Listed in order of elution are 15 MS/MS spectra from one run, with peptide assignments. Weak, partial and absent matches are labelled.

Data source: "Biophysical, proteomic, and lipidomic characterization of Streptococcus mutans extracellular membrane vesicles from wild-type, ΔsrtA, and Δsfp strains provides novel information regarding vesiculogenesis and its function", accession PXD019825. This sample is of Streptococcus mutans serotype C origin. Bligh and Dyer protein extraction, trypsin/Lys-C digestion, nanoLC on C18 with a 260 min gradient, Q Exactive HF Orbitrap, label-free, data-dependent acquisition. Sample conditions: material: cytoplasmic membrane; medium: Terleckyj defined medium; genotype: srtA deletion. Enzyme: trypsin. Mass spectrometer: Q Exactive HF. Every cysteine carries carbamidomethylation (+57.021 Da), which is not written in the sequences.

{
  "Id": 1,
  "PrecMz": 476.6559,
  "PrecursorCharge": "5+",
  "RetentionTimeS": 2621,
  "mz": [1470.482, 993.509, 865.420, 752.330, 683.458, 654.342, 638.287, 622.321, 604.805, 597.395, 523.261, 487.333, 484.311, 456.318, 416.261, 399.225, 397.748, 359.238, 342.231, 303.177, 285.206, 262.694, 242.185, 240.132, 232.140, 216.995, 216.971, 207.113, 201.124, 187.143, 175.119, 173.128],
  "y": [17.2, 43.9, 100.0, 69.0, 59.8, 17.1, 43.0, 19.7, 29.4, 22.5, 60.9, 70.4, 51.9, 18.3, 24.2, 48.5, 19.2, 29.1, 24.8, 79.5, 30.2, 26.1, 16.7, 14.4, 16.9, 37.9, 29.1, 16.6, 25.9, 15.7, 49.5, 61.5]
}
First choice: VSIIHTDEKINSDDEPVKAIR
Match confidence: 0.90
Calculated monoisotopic mass: 2378.2442 Da | Matched intensity: 28% | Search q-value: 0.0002 | From protein: Phosphate acyltransferase (plsX, Q8DWL9)
What each peak is: 487.33 [y4]; 523.26 [b14+++]; 683.46 [y6]; 175.12 [y1]; 359.24 [y3]; 342.23 [y6++]; 622.32 [y11++]; 397.75 [y7-H2O++]

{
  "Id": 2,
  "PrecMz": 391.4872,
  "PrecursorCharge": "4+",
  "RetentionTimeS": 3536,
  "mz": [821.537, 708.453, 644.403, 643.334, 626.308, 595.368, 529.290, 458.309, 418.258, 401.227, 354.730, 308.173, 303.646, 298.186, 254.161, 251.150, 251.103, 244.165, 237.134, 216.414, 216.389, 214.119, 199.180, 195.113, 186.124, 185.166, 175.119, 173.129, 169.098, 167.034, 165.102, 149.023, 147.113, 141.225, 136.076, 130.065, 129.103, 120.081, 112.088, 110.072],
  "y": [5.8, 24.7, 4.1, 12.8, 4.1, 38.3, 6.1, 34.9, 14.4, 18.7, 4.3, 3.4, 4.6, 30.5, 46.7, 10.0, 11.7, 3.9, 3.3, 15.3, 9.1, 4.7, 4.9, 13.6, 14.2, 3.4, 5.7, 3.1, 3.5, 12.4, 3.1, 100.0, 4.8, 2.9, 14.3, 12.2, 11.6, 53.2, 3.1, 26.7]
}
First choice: RPFQNVLIHGLIR
Match confidence: 0.99
Calculated monoisotopic mass: 1561.9205 Da | Matched intensity: 58% | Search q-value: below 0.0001 | From protein: Valine--tRNA ligase (valS, Q8DSL1)
What each peak is: 120.08 [imm. F]; 254.16 [b2]; 595.37 [y5]; 458.31 [y4]; 298.19 [y5++]; 110.07 [imm. H]; 708.45 [y6]; 401.23 [b3]; 186.12 [int(NV-CO)]; 643.33 [b5]; 251.15 [int(IH)]; 529.29 [b4]; 821.54 [y7]; 175.12 [y1]; 214.12 [int(NV)]; 354.73 [y6++]; 626.31 [b5-NH3]; 308.17 [int(IHG)]; 237.13 [b2-NH3]; 112.09 [imm. R-NH3]

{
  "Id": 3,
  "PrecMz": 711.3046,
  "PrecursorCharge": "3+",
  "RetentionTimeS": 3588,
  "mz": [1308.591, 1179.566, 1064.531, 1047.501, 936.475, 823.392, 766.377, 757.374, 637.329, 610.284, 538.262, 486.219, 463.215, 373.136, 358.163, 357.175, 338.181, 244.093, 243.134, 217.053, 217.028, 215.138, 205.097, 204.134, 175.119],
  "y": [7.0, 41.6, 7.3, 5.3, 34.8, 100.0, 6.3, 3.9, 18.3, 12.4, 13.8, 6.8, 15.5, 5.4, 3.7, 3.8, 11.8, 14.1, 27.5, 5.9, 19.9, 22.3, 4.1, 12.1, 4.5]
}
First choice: FGINGSGMHCNM(+15.99)SLFGSDGK
Match confidence: 0.35
Also possible: FGINGSGM(+15.99)HCNMSLFGSDGK (0.20)
What each peak is (first sequence): 463.22 [y5]; 610.28 [y6]; 204.13 [y2]; 205.10 [b2]
Probably co-isolated: IEDQLGEVAEYR, charge 2, m/z 711.35; its peaks: 175.12 [y1]; 243.13 [b2]; 338.18 [y2]; 358.16 [b3]; 486.22 [b4]; 538.26 [y4]; 637.33 [y5]; 766.38 [y6]; 823.39 [y7]; 936.48 [y8]; 1064.53 [y9]; 1179.57 [y10]

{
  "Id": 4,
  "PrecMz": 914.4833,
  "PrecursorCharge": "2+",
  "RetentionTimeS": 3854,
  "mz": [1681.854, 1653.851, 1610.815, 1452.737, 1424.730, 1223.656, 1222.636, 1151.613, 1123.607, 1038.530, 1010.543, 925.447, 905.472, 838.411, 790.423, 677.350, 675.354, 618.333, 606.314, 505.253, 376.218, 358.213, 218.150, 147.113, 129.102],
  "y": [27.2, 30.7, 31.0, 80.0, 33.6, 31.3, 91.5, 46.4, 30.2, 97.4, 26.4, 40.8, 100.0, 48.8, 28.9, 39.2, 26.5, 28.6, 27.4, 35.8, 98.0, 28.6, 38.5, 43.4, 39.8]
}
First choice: RFSNIGYSILATEGTAK
Match confidence: 0.99
Calculated monoisotopic mass: 1826.9527 Da | Matched intensity: 92% | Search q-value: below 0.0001 | From protein: Carbamoyl phosphate synthase large chain (carB, Q8DUP3)
What each peak is: 905.47 [p-H2O++]; 376.22 [y4]; 1038.53 [b9]; 1222.64 [b11]; 1452.74 [b13]; 838.41 [b7]; 1151.61 [b10]; 147.11 [y1]; 925.45 [b8]; 129.10 [y1-H2O]; 677.35 [y7]; 218.15 [y2]; 505.25 [b4]; 1610.82 [b15]; 1653.85 [y16-H2O]; 790.42 [y8]; 358.21 [y4-H2O]; 618.33 [b5]; 606.31 [y6]; 1681.85 [b16]; 675.35 [b6]; 1010.54 [a9]

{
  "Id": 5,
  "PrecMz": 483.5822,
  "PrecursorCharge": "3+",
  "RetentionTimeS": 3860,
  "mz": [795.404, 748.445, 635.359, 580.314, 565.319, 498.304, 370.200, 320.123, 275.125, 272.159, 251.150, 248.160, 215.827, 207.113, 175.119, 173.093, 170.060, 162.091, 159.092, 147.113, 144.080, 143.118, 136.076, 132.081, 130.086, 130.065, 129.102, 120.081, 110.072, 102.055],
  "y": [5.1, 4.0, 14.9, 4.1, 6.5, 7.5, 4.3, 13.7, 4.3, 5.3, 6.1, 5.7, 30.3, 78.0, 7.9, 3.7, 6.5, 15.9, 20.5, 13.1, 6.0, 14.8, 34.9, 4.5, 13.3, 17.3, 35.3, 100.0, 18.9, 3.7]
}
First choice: SFDGFFLHHLTK
Match confidence: 0.90
Calculated monoisotopic mass: 1447.7248 Da | Matched intensity: 62% | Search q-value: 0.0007 | From protein: Rqc2 homolog RqcH (rqcH, A0AAX1K3R5)
What each peak is: 120.08 [imm. F]; 207.11 [a2]; 129.10 [y1-H2O]; 110.07 [imm. H]; 635.36 [y5]; 320.12 [int(FDG)]; 130.09 [y1-NH3]; 147.11 [y1]; 498.30 [y4]; 251.15 [int(LH)]; 248.16 [y2]; 275.13 [int(HH)]; 748.45 [y6]

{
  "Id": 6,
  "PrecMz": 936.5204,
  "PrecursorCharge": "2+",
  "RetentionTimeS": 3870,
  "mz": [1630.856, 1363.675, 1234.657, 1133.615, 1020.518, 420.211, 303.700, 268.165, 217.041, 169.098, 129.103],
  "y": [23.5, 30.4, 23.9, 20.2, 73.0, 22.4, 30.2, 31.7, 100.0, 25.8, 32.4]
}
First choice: KLPAVETLGSTEIIASDK
Match confidence: 0.90
Calculated monoisotopic mass: 1871.0252 Da | Matched intensity: 69% | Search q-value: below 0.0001 | From protein: P-type Ca(2+) transporter (IGS65_004415, A0AAX1K4V7)
What each peak is: 1020.52 [y10]; 129.10 [y1-H2O]; 268.17 [int(PAV)]; 1363.68 [y13]; 169.10 [int(PA)]; 1234.66 [y12]; 1630.86 [y16]; 420.21 [y4]; 1133.62 [y11]

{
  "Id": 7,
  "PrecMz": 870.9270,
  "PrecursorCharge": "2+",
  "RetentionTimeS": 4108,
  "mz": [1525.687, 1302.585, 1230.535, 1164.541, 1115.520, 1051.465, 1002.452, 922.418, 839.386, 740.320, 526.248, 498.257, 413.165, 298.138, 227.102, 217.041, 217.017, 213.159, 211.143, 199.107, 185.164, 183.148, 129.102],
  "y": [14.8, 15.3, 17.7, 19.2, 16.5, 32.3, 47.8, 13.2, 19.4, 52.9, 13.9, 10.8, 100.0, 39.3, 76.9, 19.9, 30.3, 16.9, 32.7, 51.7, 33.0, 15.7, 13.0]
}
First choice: SKFDVIEFSPEDATR
Match confidence: 0.90
Also possible: VLPEADIYVYDNNSK picked at isotope +1 (0.05)
Calculated monoisotopic mass: 1739.8366 Da | Matched intensity: 35% | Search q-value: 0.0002 | From protein: 2-isopropylmalate synthase (leuA, A0AAX1K392)
What each peak is (first sequence): 413.17 [int(PEDA)]; 199.11 [b2-NH3]; 1051.47 [y9]; 1164.54 [y10]; 1525.69 [y13]; 526.25 [y9++]; 922.42 [y8]

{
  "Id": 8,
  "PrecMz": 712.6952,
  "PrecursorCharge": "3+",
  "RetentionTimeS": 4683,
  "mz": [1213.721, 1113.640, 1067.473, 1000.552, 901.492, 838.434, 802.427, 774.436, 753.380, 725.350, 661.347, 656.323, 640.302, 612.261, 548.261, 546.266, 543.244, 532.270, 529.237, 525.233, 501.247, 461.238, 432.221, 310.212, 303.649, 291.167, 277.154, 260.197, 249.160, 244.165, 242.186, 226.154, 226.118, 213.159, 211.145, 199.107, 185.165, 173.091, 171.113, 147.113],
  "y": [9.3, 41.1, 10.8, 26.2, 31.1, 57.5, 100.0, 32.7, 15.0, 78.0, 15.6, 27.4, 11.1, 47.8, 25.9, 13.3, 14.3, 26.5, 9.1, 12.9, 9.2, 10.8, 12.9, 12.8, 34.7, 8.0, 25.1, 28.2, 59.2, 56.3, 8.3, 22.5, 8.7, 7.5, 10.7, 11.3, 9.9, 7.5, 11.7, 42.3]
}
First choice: FGINNPVSNQNIILSSM(+15.99)SGK
Match confidence: 0.90
Calculated monoisotopic mass: 2135.0681 Da | Matched intensity: 35% | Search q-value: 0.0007 | From protein: YfhO family protein (IGS65_007125, A0AAX1K1T0)
What each peak is: 725.35 [y7]; 838.43 [y8]; 612.26 [y6]; 147.11 [y1]; 774.44 [y8-CH4SO]; 661.35 [y7-CH4SO]; 546.27 [b5]; 525.23 [y5]; 432.22 [b4]; 640.30 [int(PVSNQN)]; 461.24 [y5-CH4SO]; 529.24 [b5-NH3]; 291.17 [y3]

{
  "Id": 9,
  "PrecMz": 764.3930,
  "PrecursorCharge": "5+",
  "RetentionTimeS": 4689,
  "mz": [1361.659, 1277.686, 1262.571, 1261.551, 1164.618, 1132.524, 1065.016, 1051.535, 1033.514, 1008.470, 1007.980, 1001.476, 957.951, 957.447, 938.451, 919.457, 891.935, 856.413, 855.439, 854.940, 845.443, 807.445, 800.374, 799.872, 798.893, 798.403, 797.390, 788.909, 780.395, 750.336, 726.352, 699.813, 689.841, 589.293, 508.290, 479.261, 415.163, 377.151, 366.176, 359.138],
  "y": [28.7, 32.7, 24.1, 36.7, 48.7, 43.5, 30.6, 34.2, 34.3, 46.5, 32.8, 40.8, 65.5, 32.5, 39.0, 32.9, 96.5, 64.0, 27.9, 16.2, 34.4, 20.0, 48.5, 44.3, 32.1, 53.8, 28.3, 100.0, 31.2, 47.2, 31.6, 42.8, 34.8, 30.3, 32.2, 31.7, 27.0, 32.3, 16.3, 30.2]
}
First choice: VVGQGTHKELLANNDIYQEIAYSQLSKEELENGK
Match confidence: 0.60
What each peak is: 788.91 [b15++]; 798.40 [y14++]; 800.37 [y7-H2O]; 845.44 [b16++]; 1033.51 [y9]; 919.46 [y16++]; 508.29 [int(HKEL)]; 780.40 [b15-NH3++]; 1065.02 [y18++]; 855.44 [y15++ 13C]; 807.45 [b8]; 854.94 [y15++]

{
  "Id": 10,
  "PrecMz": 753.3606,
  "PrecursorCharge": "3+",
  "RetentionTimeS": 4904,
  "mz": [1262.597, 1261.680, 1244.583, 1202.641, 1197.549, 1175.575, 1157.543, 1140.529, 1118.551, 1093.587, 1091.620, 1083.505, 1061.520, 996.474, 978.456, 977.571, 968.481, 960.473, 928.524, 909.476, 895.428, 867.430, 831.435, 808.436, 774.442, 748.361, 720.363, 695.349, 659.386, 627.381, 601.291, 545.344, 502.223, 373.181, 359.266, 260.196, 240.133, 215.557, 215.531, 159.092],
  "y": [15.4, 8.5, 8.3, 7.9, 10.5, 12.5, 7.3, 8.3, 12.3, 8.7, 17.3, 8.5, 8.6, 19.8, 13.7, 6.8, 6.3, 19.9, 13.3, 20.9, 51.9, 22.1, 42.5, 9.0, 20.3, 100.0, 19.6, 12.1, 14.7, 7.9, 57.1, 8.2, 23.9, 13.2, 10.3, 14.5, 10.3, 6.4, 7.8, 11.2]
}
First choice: RTDEVFFTSGGTEGDNWVIK
Match confidence: 0.99
Calculated monoisotopic mass: 2257.0651 Da | Matched intensity: 77% | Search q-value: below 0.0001 | From protein: Cysteine desulfurase (IGS65_003920, A0AAX1K561)
What each peak is: 748.36 [b6]; 601.29 [b5]; 895.43 [b7]; 831.44 [y7]; 502.22 [b4]; 867.43 [a7]; 960.47 [y8]; 996.47 [b8]; 720.36 [a6]; 1262.60 [y12]; 659.39 [y5]; 260.20 [y2]; 978.46 [b8-H2O]; 373.18 [b3]; 1175.58 [y11]; 1118.55 [y10]; 159.09 [imm. W]; 1197.55 [b11]; 359.27 [y3]; 1061.52 [y9]; 1083.51 [b9]; 1244.58 [y12-H2O]; 1140.53 [b10]; 545.34 [y4]; 1157.54 [y11-H2O]; 968.48 [a8]
Probably co-isolated: KINSAIFPGLQGGPLEHIVAAK, charge 3, m/z 754.10; its peaks: 627.38 [b6]; 928.52 [b9]; 977.57 [y9]; 1091.62 [y11]

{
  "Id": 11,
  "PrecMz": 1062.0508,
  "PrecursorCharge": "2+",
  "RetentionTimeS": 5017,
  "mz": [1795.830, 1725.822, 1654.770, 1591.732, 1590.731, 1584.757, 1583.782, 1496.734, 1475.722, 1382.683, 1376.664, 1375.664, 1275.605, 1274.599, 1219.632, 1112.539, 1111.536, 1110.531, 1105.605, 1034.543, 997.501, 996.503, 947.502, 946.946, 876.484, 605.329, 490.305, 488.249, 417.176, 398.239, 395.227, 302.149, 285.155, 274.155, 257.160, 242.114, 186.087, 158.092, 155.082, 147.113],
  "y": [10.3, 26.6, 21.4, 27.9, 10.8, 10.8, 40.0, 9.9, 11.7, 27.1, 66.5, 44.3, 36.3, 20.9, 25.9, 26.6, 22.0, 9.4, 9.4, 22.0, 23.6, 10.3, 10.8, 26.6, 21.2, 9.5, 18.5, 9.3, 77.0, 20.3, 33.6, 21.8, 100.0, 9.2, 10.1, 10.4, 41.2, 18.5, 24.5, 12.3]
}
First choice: NAVIAASNYNASAGTIDMIVK
Match confidence: 0.90
Calculated monoisotopic mass: 2122.0729 Da | Matched intensity: 43% | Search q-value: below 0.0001
What each peak is: 285.16 [b3]; 186.09 [b2]; 1583.78 [y15]; 1382.68 [y13]; 1725.82 [y17]; 1219.63 [y12]; 1034.54 [y10]; 876.48 [y8]; 398.24 [b4]; 158.09 [a2]; 490.31 [y4]; 147.11 [y1]; 996.50 [y20-NH3++]; 257.16 [a3]; 1496.73 [y14]; 605.33 [y5]; 1105.61 [y11]

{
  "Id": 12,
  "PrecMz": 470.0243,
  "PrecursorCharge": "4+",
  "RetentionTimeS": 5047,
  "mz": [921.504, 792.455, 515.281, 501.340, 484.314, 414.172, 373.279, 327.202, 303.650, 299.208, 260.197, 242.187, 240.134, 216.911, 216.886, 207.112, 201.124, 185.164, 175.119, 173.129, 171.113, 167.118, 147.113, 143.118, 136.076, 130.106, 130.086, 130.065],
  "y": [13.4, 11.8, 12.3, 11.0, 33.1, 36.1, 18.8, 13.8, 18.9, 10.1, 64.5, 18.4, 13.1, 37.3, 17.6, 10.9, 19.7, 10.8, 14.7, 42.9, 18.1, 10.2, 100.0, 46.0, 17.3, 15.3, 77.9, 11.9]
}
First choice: LKGLTDSIKEFGSQILK
Match confidence: 0.99
Calculated monoisotopic mass: 1876.0670 Da | Matched intensity: 67% | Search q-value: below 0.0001 | From protein: CRISPR-associated endonuclease Cas9 (cas9, Q8DTE3)
What each peak is: 147.11 [y1]; 130.09 [y1-NH3]; 260.20 [y2]; 143.12 [int(GL-CO)]; 173.13 [int(SI-CO)]; 484.31 [y4-NH3]; 201.12 [int(SI)]; 373.28 [y3]; 242.19 [b2]; 171.11 [int(GL)]; 921.50 [y8]; 792.46 [y7]; 501.34 [y4]; 299.21 [b3]

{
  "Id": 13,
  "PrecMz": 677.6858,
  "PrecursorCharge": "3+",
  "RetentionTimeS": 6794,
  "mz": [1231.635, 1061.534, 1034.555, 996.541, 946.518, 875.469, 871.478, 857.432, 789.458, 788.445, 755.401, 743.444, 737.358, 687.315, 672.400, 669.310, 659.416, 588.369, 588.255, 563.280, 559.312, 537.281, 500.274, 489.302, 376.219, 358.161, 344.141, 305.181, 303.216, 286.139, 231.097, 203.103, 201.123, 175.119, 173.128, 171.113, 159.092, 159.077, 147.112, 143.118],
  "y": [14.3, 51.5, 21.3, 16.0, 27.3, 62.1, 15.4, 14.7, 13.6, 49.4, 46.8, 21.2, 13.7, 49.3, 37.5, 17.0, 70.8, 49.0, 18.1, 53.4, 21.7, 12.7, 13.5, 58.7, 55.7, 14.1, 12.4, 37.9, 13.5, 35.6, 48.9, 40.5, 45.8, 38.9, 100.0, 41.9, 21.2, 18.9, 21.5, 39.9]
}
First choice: TEIEDVIGLDASEAVLASAK
Match confidence: 0.99
Calculated monoisotopic mass: 2030.0419 Da | Matched intensity: 65% | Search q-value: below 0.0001 | From protein: Elongation factor 4 (lepA, Q8DTF3)
What each peak is: 659.42 [y7]; 875.47 [y9]; 489.30 [y5]; 376.22 [y4]; 1061.53 [y11]; 788.45 [y8]; 687.32 [b6]; 588.37 [y6]; 231.10 [b2]; 201.12 [y2-NH3]; 171.11 [int(IG)]; 203.10 [a2]; 143.12 [int(IG-CO)]; 305.18 [y3]; 286.14 [int(GLD)]; 946.52 [y10]; 147.11 [y1]; 159.08 [int(AS)]; 588.26 [b5]; 669.31 [b6-H2O]; 857.43 [b8]; 1231.64 [y13]; 358.16 [int(IED)]

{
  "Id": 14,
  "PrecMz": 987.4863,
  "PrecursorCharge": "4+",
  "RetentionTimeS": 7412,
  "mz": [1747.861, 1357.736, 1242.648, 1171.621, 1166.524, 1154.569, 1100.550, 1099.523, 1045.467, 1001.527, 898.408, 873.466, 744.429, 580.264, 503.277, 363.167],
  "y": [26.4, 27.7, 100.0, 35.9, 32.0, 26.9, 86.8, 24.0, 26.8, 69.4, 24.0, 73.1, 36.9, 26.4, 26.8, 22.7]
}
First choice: KGGVMACNQVGGLSGAFIPVSEDEGMIAAVQEGALNLEK
Match confidence: 0.60
What each peak is: 1242.65 [y12]; 1100.55 [y21++]; 873.47 [y8]; 1001.53 [y9]; 744.43 [y7]; 1171.62 [y11]; 503.28 [y4]; 580.26 [b12++]; 1747.86 [b18]; 363.17 [int(SGAF)]

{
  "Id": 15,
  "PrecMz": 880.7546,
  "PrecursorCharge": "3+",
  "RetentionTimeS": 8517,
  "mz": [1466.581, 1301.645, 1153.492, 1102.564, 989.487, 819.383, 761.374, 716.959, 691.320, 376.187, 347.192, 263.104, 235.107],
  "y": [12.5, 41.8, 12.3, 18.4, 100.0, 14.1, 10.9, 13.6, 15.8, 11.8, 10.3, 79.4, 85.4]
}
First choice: DFIETDADVFWAQLGLQSQEAEK
Match confidence: 0.90
Calculated monoisotopic mass: 2639.2391 Da | Matched intensity: 91% | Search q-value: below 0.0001 | From protein: CoA-binding protein (IGS65_006360, A0AAX1K0T3)
What each peak is: 989.49 [y9]; 235.11 [a2]; 263.10 [b2]; 1301.65 [y12]; 1102.56 [y10]; 691.32 [y6]; 819.38 [y7]; 1153.49 [b10]; 376.19 [b3]; 347.19 [y3]